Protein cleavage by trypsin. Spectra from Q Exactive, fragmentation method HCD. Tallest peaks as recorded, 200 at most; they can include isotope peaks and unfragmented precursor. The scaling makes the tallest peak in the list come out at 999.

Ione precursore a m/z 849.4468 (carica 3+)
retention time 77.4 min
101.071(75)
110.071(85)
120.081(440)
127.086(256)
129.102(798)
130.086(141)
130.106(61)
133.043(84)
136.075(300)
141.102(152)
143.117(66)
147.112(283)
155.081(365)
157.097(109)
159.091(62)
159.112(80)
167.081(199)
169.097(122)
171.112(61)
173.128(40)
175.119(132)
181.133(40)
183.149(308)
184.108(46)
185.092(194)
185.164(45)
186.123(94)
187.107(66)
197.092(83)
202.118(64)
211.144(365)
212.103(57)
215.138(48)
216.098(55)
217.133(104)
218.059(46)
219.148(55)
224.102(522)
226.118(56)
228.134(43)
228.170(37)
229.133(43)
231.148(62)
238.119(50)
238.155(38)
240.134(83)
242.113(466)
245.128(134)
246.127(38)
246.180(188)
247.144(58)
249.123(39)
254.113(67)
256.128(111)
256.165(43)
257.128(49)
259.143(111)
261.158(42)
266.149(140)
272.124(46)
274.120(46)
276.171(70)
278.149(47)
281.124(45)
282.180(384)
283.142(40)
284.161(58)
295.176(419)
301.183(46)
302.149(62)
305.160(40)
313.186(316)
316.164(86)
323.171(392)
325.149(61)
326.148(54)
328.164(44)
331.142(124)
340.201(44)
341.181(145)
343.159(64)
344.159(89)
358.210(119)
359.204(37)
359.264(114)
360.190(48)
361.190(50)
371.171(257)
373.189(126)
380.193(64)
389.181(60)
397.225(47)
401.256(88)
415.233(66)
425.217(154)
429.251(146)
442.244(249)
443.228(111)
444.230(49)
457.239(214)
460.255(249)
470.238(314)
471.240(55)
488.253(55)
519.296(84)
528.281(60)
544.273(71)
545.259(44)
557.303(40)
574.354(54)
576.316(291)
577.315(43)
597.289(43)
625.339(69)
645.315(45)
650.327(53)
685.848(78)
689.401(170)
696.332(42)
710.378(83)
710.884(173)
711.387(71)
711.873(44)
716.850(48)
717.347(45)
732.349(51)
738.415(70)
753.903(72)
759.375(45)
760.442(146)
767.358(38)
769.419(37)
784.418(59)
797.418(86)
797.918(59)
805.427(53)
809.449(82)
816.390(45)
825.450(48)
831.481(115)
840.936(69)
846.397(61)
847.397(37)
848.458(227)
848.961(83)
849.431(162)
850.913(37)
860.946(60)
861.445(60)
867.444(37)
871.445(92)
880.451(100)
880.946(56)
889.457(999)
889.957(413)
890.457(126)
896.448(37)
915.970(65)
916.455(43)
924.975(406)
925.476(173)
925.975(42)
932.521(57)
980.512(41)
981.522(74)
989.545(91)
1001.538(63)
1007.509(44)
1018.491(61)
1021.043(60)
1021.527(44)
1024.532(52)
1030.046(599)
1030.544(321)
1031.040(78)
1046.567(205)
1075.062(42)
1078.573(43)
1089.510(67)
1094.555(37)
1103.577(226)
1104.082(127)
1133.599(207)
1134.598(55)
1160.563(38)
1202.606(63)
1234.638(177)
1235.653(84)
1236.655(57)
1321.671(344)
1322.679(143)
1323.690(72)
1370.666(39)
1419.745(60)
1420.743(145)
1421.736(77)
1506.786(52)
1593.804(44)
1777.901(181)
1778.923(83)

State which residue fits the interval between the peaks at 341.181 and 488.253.
The gap amounts to 147.072; the matching residue is phenylalanine (F) at residue mass 147.068.

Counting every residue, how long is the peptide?
It has 26 residues.

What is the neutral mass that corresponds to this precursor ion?
The m/z less the proton mass (1.00728), all multiplied by 3, is 2545.319 Da.

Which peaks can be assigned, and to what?
147.112  y1
246.180  y2
359.264  y3
519.296  y4
576.316  y5
689.401  y6
760.442  y7
831.481  y8
932.521  y9
989.545  y10
1046.567  y11
1133.599  y12
1234.638  y13
1321.671  y14
1506.786  y15
753.903  y15²⁺
1593.804  y16
797.418  y16²⁺
840.936  y17²⁺
1777.901  y18
889.457  y18²⁺
924.975  y19²⁺
981.522  y20²⁺
1030.046  y21²⁺
1103.577  y22²⁺
155.081  b2
242.113  b3
341.181  b4
488.253  b5
769.419  b8
129.102  y1-H2O
130.086  y1-NH3
228.170  y2-H2O
880.451  y18-H2O²⁺
915.970  y19-H2O²⁺
916.455  y19-NH3²⁺
1021.043  y21-H2O²⁺
1021.527  y21-NH3²⁺
224.102  b3-H2O
323.171  b4-H2O
470.238  b5-H2O
127.086  a2
313.186  a4
460.255  a5
141.102  internal AP-CO
143.117  internal LG-CO
157.097  internal PS-CO
159.112  internal SV-CO
167.081  internal PS-H2O
169.097  internal AP
171.112  internal LG
183.149  internal PL-CO
185.092  internal PS
187.107  internal SV
211.144  internal PL
216.098  internal GGT
217.133  internal FP-CO
218.059  internal GC(cam)
219.148  internal VF-CO
238.119  internal APS-H2O
245.128  internal FP
246.127  internal C(cam)L-CO
247.144  internal VF
254.113  internal PSS-H2O
256.128  internal APS
256.165  internal AAL
266.149  internal PSV-H2O
272.124  internal PSS
274.120  internal C(cam)L
282.180  internal PLA
284.161  internal PSV
331.142  internal LGC(cam)
343.159  internal APSS
358.210  internal FPL
360.190  internal SSK(cam)
373.189  internal C(cam)LV
429.251  internal FPLA
444.230  internal LGC(cam)L
457.239  internal PSSK(cam)
528.281  internal PSVFP
544.273  internal PSSK(cam)S
645.315  internal PSSK(cam)ST
120.081  imm(F)
133.043  imm(C(cam))
130.106  y1-H2O isotope
471.240  b5-H2O isotope
577.315  y5 isotope
797.918  y16²⁺ isotope
880.946  y18-H2O²⁺ isotope
889.957  y18²⁺ isotope
890.457  y18²⁺ 2nd isotope
925.476  y19²⁺ isotope
925.975  y19²⁺ 2nd isotope
1030.544  y21²⁺ isotope
1031.040  y21²⁺ 2nd isotope
1104.082  y22²⁺ isotope
1134.598  y12 isotope
1322.679  y14 isotope
1323.690  y14 2nd isotope

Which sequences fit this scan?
{"GPSVFPLAPSSK(cam)STSGGTAALGC(cam)LVK": "90%"}

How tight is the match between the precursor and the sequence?
The error is -1.0 ppm relative to the theoretical m/z of 849.4476.